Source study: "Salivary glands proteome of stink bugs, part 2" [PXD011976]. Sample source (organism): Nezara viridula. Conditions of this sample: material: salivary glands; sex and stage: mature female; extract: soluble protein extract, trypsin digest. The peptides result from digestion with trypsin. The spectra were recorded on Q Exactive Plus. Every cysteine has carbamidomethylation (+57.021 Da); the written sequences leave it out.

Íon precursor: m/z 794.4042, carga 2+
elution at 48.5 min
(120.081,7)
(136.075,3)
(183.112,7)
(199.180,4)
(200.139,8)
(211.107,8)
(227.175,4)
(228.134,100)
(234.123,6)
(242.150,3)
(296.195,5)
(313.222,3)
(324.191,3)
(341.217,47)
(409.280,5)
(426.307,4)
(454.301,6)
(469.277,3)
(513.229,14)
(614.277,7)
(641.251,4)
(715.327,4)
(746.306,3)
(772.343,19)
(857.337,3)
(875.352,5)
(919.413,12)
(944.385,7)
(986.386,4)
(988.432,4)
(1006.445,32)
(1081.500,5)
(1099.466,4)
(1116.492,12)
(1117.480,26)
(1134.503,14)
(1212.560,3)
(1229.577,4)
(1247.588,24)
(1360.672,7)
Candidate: LNILQSFGTTHDEL (firm)
Modified residues: none
Chemical formula: C70H110N18O24
Theoretical neutral mass: 1586.7940 Da
Bonds covered: 9 of 13
Protein match: Endoplasmic reticulum resident protein 29 C-terminal domain-containing protein (NEZAVI_LOCUS11943, A0A9P0HJS5)
Species: Nezara viridula
Peak labels: 120.081 F immonium, 199.180 internal IL-CO, 200.139 a2, 211.107 b2-NH3, 227.175 internal IL, 228.134 b2, 242.150 internal LQ, 313.222 a3, 324.191 b3-NH3, 341.217 b3, 426.307 a4, 454.301 b4, 469.277 internal NILQ, 513.229 y4, 614.277 y5, 715.327 y6, 772.343 y7, 919.413 y8, 988.432 y9-H2O, 1006.445 y9, 1116.492 y10-H2O, 1117.480 y10-NH3, 1134.503 y10, 1229.577 y11-H2O, 1247.588 y11, 1360.672 y12